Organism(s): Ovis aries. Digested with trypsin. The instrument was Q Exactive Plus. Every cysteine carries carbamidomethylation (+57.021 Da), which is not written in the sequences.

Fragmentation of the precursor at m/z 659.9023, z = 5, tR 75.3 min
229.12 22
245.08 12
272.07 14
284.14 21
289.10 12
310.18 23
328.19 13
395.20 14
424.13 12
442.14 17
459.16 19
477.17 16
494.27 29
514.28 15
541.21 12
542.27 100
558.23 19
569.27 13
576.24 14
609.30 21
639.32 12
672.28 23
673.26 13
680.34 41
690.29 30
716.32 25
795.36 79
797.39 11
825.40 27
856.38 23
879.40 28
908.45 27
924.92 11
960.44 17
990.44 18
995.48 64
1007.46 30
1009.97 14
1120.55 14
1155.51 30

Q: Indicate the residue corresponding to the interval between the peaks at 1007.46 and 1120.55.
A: The residue matching the gap of 113.09 is leucine or isoleucine (L/I), residue mass 113.08.

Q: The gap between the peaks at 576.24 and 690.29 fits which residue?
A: The interval measures 114.05 and matches asparagine (N), residue mass 114.04.

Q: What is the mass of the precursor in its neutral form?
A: (m/z − 1.00728) × 5 = 3294.475 Da.

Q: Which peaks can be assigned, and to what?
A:
272.07  b2-NH3
289.10  b2
310.18  y2
328.19  internal-DLV
459.16  b4-H2O
477.17  b4
542.27  internal-HIQY
558.23  b5-H2O
569.27  y4
576.24  b5
672.28  b6-H2O
673.26  b6-NH3
690.29  b6
856.38  y13 2+
879.40  y6
924.92  y14 2+
960.44  y15 2+
990.44  y7-NH3
1007.46  y7
1009.97  y16 2+
1120.55  y8

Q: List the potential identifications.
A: QCTSVNMEDLVVAHHEMGHIQYFMQYK - very strong

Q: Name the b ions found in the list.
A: b2, b4, b5 and b6.

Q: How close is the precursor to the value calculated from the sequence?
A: Calc. m/z 659.9017, error +1.0 ppm.

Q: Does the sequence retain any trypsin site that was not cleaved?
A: None.

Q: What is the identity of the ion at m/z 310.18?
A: m/z 310.18 corresponds to y2, i.e. the last 2 residues (YK), charge 1+.